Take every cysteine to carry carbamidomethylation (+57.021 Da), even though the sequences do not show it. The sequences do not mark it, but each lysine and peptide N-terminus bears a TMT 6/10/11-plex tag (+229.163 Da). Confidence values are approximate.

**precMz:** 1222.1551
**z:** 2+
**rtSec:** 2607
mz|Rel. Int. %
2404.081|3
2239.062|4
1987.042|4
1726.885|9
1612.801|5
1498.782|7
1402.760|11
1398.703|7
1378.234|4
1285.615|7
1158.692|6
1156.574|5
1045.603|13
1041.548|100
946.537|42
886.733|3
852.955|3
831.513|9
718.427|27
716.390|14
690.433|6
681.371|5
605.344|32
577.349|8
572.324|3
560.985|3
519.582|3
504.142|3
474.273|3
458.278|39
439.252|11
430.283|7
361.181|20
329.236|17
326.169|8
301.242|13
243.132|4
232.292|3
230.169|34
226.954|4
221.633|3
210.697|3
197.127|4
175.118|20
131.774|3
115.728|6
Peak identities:
175.118 y1
361.181 y3
716.390 y6
1041.548 y9
1156.574 y10
1285.615 y11
1398.703 y12
1612.801 y14
329.236 b1
458.278 b2
605.344 b3
718.427 b4
831.513 b5
946.537 b6
1045.603 b7
1158.692 b8
1402.760 b10
301.242 a1
430.283 a2
577.349 a3
690.433 a4
197.127 internal-PV
243.132 internal-LE
326.169 internal-PVE
439.252 internal-PVEL
230.169 tag ion
Interpretation: VEFLLDVLEDPVELIEGER (0.99)
Modifications: only the fixed ones; Formula: C108[13C]4H180N23[15N]O36; Theoretical neutral mass: 2442.3097 Da; Precursor mass error: -5.7 ppm; Bonds covered: 13 of 18; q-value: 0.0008; Measured neutral mass: 2442.296 Da; Stretches of unproven order: P11-E13, L14-E16, G17-E18

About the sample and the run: Proteolysis: trypsin. Fragment ions were generated by HCD.